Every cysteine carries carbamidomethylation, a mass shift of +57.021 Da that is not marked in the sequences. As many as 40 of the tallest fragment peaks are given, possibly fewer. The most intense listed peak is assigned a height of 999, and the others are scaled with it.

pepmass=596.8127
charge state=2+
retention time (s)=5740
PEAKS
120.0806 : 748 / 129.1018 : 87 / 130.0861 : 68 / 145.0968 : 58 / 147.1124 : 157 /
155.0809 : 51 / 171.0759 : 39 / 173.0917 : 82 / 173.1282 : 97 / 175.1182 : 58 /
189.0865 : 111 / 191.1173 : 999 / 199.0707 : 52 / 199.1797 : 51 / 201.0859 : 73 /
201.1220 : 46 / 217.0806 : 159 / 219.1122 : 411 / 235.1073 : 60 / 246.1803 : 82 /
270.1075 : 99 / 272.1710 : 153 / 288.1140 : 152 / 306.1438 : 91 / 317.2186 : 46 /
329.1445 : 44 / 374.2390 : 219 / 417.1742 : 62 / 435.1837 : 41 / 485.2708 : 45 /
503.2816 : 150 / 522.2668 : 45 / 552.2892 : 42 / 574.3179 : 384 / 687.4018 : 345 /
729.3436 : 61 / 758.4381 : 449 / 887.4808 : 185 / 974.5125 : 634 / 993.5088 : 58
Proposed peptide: AFSEALAEGAVK (prob. 0.99)
Modified residues: none | Elemental formula: C53H85N13O18 | Mass error: -2.3 ppm | Backbone bonds with an ion: 10 of 11 | Protein: Pyrroline-5-carboxylate reductase 3 (PYCR3, Q53H96) | Protein positions: 186-197 | Protein's organism: Homo sapiens | Order not shown by the fragments: A1-F2
Annotated peaks: 120.0806: imm(F) | 129.1018: y1-H2O | 130.0861: y1-NH3 | 147.1124: y1 | 173.0917: int(EA-CO) | 189.0865: int(SE-CO) | 191.1173: a2 | 199.0707: int(SE-H2O) | 201.0859: int(EA) | 217.0806: int(SE) | 219.1122: b2 | 235.1073: int(FS) | 246.1803: y2 | 306.1438: b3 | 317.2186: y3 | 329.1445: int(AEGA) | 374.2390: y4 | 417.1742: b4-H2O | 435.1837: b4 | 485.2708: y5-H2O | 503.2816: y5 | 552.2892: y11-H2O²⁺ | 574.3179: y6 | 687.4018: y7 | 758.4381: y8 | 887.4808: y9 | 974.5125: y10

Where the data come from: Taxonomy: Homo sapiens. Recorded for this sample: material: colorectal tissue, microdissected cells (FFPE); clinical group: cancer. Note that fragmentation was by HCD.